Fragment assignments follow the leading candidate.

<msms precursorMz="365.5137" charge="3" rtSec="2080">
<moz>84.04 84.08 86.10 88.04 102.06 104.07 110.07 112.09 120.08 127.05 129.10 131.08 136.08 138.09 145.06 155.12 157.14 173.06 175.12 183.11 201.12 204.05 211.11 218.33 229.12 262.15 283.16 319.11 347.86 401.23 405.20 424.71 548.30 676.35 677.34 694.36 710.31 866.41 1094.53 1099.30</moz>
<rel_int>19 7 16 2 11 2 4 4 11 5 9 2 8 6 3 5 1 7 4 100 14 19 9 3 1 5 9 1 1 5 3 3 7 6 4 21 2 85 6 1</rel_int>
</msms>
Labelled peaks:
* 84.04 = Imm-E-H2O
* 88.04 = Imm-D
* 102.06 = a1
* 112.09 = Imm-R-NH3
* 120.08 = Imm-F
* 145.06 = internal GD-CO
* 173.06 = internal GD
* 175.12 = y1
* 201.12 = a2
* 211.11 = b2-H2O
* 229.12 = b2
* 262.15 = y2
* 283.16 = y4 2+
* 401.23 = y3-NH3
* 405.20 = y6 2+
* 424.71 = y7-H2O 2+
* 548.30 = y4-NH3
* 676.35 = y5-H2O
* 677.34 = y5-NH3
* 694.36 = y5
* 866.41 = y7
* 1094.53 = prec
Call: EVGDEFRSR [very high, 99%]
Mods: none | Precursor error: +3.7 ppm | Share of listed intensity explained: 56% | Bond coverage: 6 of 8 | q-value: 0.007 | Protein match: GDP-fucose protein O-fucosyltransferase 2 (POFUT2, Q9Y2G5) | Neutral mass: 1093.519 Da

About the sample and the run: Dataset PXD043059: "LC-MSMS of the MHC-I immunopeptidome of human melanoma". Organism: Homo sapiens. Recorded for this sample: extract: MHC class I immunoprecipitated peptides. There was no protease digestion in this experiment. Acquisition instrument: orbitrap.